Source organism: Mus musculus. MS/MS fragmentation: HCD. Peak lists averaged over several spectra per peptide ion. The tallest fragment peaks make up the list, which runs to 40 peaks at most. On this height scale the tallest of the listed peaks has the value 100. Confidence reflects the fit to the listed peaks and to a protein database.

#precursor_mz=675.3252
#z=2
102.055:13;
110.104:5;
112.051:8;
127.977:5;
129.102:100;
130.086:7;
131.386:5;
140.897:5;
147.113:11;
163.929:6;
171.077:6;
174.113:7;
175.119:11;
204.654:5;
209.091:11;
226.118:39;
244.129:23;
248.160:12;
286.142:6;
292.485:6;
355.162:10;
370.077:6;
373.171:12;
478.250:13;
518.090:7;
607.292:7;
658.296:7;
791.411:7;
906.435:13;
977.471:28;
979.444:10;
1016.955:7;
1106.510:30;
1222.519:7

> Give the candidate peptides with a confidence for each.
DKEADALETETK
Est. probability: 0.99

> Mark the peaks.
147.113 = y1; 248.160 = y2; 478.250 = y4; 607.292 = y5; 791.411 = y7; 906.435 = y8; 977.471 = y9; 1106.510 = y10; 244.129 = b2; 373.171 = b3; 129.102 = y1-18; 130.086 = y1-17; 226.118 = b2-18; 355.162 = b3-18; 102.055 = imm E

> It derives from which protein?
Pleckstrin homology-like domain family B member 1 (Phldb1, Q6PDH0), residues 797 to 808.

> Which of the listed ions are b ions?
b2 and b3.